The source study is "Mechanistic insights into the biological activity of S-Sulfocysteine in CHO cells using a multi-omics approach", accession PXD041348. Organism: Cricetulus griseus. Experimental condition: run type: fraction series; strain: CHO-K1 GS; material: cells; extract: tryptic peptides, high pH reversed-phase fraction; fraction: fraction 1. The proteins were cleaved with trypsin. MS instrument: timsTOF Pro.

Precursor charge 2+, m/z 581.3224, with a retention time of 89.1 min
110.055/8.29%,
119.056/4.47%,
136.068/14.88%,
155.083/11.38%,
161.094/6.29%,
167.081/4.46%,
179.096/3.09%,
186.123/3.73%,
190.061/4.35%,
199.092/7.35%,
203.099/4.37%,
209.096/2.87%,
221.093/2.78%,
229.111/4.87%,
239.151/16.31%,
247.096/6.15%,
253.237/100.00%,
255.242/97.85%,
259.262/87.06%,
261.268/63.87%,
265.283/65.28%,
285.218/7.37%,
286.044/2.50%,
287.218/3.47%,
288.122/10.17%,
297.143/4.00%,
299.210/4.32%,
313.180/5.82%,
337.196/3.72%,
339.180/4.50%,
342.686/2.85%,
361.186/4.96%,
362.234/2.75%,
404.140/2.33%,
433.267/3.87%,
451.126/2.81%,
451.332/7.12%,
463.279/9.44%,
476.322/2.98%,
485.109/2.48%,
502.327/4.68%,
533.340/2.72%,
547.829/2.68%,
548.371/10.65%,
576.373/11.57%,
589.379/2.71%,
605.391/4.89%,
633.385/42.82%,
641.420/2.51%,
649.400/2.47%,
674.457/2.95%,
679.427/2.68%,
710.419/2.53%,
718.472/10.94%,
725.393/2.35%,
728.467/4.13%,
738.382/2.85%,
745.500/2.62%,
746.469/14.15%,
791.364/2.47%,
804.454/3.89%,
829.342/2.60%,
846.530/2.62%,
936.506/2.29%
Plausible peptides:
1) [+304.2071]-GTIGLQPGD | 50%
Observed mass: 1160.630 Da
Ions assigned:
288.12: y3
362.23: b1
463.28: b2
576.37: b3
633.39: b4
746.47: b5
728.47: b5-H2O
548.37: a3
605.39: a4
718.47: a5